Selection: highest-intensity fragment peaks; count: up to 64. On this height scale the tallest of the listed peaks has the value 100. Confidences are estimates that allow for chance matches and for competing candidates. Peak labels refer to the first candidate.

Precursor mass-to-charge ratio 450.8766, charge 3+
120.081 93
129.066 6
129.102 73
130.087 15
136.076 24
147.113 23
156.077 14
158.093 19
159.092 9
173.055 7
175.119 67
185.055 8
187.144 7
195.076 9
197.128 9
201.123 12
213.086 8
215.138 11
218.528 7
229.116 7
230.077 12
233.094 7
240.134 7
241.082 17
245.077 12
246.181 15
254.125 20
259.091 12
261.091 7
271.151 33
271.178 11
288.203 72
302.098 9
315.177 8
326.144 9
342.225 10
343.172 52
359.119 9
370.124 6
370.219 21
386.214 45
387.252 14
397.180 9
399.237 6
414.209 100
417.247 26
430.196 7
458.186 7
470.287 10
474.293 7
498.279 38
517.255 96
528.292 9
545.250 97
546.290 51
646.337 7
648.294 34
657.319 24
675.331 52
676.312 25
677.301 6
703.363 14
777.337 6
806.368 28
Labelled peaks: 175.119 y1 | 288.203 y2 | 417.247 y3 | 546.290 y4 | 675.331 y5 | 806.368 y6 | 343.172 b3 | 414.209 b4 | 545.250 b5 | 158.093 y1-NH3 | 271.178 y2-NH3 | 399.237 y3-H2O | 657.319 y5-H2O | 326.144 b3-NH3 | 397.180 b4-NH3 | 315.177 a3 | 386.214 a4 | 517.255 a5 | 233.094 int(ME-CO) | 241.082 int(EE-H2O) | 259.091 int(EE) | 261.091 int(ME)
Assignment: RGEAMMEEEIR (confidence 99%)
PTMs: none
Calculated mass: 1349.6068 Da
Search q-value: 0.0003
Protein: geranylgeranyl diphosphate synthase (AA0117_g9093, A0A4Q4N8L2)
Protein positions: 167-177
Order taken from the database: R1-E3

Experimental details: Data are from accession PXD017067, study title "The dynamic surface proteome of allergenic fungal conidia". Sample conditions: organism: Alternaria alternata; material: resting conidia. Proteolysis: trypsin. Instrument = Q Exactive.